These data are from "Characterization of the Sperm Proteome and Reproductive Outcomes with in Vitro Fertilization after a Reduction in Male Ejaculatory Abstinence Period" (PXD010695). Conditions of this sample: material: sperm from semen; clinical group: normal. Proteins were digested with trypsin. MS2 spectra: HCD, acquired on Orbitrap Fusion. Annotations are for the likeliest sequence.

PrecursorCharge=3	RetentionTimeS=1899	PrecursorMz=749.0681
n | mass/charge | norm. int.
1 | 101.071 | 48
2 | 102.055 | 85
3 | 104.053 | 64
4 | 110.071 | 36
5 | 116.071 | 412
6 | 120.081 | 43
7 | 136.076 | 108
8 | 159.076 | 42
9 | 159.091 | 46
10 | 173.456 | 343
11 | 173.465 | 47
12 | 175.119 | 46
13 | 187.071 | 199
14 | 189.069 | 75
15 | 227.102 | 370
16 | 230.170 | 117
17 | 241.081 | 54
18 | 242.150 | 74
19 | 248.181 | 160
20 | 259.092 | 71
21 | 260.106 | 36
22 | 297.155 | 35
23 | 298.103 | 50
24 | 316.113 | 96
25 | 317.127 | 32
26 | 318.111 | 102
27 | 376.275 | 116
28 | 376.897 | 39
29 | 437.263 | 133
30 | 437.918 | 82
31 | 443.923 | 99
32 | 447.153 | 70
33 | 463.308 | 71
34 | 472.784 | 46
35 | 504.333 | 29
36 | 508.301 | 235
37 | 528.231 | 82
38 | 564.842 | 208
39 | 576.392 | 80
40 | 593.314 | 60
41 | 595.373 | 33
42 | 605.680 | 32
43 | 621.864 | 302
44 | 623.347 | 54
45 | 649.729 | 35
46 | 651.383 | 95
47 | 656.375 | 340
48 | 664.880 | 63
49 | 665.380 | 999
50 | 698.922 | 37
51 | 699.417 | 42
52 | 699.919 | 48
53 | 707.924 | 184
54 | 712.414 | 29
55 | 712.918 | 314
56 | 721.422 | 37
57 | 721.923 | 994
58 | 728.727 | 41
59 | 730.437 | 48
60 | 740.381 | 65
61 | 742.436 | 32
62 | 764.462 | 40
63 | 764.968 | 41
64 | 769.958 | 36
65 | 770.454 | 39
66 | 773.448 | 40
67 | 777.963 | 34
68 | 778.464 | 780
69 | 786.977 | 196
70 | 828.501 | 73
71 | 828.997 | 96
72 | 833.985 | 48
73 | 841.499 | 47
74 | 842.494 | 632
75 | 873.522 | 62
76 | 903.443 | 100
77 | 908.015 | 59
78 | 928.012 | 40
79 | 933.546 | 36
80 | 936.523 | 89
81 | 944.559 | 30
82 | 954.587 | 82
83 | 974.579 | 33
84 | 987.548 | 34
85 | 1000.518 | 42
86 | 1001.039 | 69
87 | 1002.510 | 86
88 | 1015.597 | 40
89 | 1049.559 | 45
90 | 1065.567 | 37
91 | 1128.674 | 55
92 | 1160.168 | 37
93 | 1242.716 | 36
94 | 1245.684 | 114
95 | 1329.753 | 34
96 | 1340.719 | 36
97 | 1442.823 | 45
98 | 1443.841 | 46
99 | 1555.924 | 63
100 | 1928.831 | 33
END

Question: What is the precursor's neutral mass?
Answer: 2244.182 Da, which is the difference m/z − 1.00728 multiplied by 3.

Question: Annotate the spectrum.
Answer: 116.07 [y1] | 873.52 [b4] | 437.26 [b4²⁺] | 944.56 [b5] | 472.78 [b5²⁺] | 1015.60 [b6] | 508.30 [b6²⁺] | 1128.67 [b7] | 564.84 [b7²⁺] | 1242.72 [b8] | 621.86 [b8²⁺] | 1329.75 [b9] | 665.38 [b9²⁺] | 721.92 [b10²⁺] | 1555.92 [b11] | 778.46 [b11²⁺] | 842.49 [b12²⁺] | 908.02 [b13²⁺] | 936.52 [b14²⁺] | 1001.04 [b15²⁺] | 1065.57 [b16²⁺] | 227.10 [y2-H2O] | 656.38 [b9-H2O²⁺] | 712.92 [b10-H2O²⁺] | 769.96 [b11-NH3²⁺] | 833.99 [b12-NH3²⁺] | 928.01 [b14-NH3²⁺] | 159.08 [int DA-CO] | 187.07 [int DA] | 189.07 [int MG] | 241.08 [int EE-H2O] | 242.15 [int LQ] | 259.09 [int EE] | 260.11 [int QM] | 298.10 [int GEE-H2O] | 316.11 [int GEE] | 317.13 [int QMG] | 318.11 [int MGE] | 447.15 [int MGEE] | 101.07 [immonium Q] | 102.06 [immonium E] | 104.05 [immonium M] | 230.17 [intact tag] | 770.45 [b11-NH3²⁺ iso1]

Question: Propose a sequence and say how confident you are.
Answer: [TMT6plex]-GNK[TMT6plex]DAAINSLLQMGEEP
Estimated probability: 0.99

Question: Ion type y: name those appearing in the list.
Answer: y1.

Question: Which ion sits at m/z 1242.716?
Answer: m/z 1242.716: b8, the first 8 residues (GNKDAAIN), charge 1+.

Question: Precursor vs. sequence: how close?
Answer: The mass error is 0.0 ppm, as the calculated m/z is 749.0681.